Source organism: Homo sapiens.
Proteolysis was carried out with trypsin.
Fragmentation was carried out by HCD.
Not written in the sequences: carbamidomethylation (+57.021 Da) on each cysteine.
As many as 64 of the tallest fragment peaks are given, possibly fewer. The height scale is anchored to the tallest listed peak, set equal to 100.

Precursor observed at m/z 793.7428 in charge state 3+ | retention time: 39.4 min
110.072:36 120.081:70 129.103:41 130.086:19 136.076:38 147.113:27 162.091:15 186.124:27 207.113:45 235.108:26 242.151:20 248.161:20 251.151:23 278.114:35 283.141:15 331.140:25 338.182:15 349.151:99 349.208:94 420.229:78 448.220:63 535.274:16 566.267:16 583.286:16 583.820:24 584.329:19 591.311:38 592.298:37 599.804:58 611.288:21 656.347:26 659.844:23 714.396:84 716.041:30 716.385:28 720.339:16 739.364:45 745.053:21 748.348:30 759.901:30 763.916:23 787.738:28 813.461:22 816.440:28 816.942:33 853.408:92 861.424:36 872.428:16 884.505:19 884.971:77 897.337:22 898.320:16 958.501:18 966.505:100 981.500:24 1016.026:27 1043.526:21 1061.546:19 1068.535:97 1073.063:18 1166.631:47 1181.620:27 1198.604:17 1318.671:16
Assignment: FSNVYHLSIHISKNFGADTTK
Assignment confidence: 0.99
Mods: none
Formula: C108H163N29O32
Mass error: +2.0 ppm
Bonds covered: 19 of 20
Source protein: PITH domain-containing protein 1 (PITHD1, Q9GZP4)
Protein's organism: Homo sapiens
Neutral mass: 2378.207 Da
Order not fixed by the main ion series: F1-S2
Fragment ions: 110.072 is Imm-H | 120.081 is Imm-F | 129.103 is y1-H2O | 130.086 is y1-NH3 | 136.076 is Imm-Y | 147.113 is y1 | 207.113 is a2 | 235.108 is b2 | 248.161 is y2 | 251.151 is internal-HL | 331.140 is b3-H2O | 338.182 is internal-HLS | 349.151 is b3 | 349.208 is y3 | 420.229 is a4 | 448.220 is b4 | 535.274 is y5 | 583.286 is a5 | 591.311 is y11++ | 592.298 is y6 | 599.804 is b10++ | 611.288 is b5 | 656.347 is b11++ | 659.844 is y12++ | 716.385 is y13++ | 739.364 is y7 | 748.348 is b6 | 759.901 is y14++ | 763.916 is b13++ | 787.738 is prec-H2O+++ | 816.440 is y15++ | 816.942 is y15++ M+1 | 853.408 is y8 | 861.424 is b7 | 884.971 is y16++ | 958.501 is b17++ | 966.505 is y17++ | 981.500 is y9 | 1016.026 is b18++ | 1043.526 is b9-H2O | 1061.546 is b9 | 1068.535 is y10 | 1073.063 is y19++ | 1181.620 is y11 | 1198.604 is b10 | 1318.671 is y12